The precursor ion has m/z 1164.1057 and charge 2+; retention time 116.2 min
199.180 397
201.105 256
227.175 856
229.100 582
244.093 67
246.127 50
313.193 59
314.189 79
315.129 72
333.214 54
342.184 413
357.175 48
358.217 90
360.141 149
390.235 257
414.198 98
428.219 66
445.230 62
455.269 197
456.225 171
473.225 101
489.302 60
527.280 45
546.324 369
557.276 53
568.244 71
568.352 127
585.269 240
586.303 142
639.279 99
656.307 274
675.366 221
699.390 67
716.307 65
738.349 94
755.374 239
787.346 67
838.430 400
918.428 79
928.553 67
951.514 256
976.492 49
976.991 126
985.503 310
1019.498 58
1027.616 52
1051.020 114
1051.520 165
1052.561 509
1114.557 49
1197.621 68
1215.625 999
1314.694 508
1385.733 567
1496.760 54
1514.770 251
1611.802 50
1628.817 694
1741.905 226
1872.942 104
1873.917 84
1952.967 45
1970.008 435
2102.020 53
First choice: ILMPMINEAVYTLYEGVGSVK (99%)
Mods: none | Formula: C106H171N23O31S2 | Error: +0.7 ppm | Intensity explained: 86% | Backbone bonds with an ion: 17 of 20 | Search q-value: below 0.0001 | Protein match: 3-hydroxyacyl-CoA dehydrogenase (Pden_2552, A1B545) | Order not fixed by the main ion series: S19-K21
Peak identities:
199.180 397 a2
201.105 256 MP-28 internal
227.175 856 b2
229.100 582 MP internal
244.093 67 NE internal
246.127 50 ?
313.193 59 ?
314.189 79 ?
315.129 72 NEA internal
333.214 54 y3
342.184 413 LMP internal
357.175 48 INE internal
358.217 90 b3
360.141 149 MPM internal
390.235 257 y4
414.198 98 NEAV internal
428.219 66 ?
445.230 62 ?
455.269 197 b4
456.225 171 PMIN internal
473.225 101 LMPM internal
489.302 60 y5
527.280 45 ?
546.324 369 y6
557.276 53 ?
568.244 71 ?
568.352 127 ?
585.269 240 PMINE internal
586.303 142 ?
639.279 99 ?
656.307 274 PMINEA internal
675.366 221 y7
699.390 67 b6
716.307 65 ?
738.349 94 ?
755.374 239 ?
787.346 67 ?
838.430 400 y8
918.428 79 ?
928.553 67 ?
951.514 256 y9
976.492 49 y18-18^2
976.991 126 y18-17^2
985.503 310 y18^2
1019.498 58 ?
1027.616 52 ?
1051.020 114 y19^2
1051.520 165 y19^2 iso1
1052.561 509 y10
1114.557 49 ?
1197.621 68 y11-18
1215.625 999 y11
1314.694 508 y12
1385.733 567 y13
1496.760 54 y14-18
1514.770 251 y14
1611.802 50 y15-17
1628.817 694 y15
1741.905 226 y16
1872.942 104 y17
1873.917 84 ?
1952.967 45 y18-17
1970.008 435 y18
2102.020 53 ?

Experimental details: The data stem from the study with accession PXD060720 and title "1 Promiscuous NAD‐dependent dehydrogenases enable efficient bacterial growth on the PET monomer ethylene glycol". In terms of species, the sample is from Paracoccus denitrificans SD1. Recorded for this sample: material: cells. Enzyme: trypsin. The spectra come from Orbitrap Exploris 480, and fragmentation was by HCD.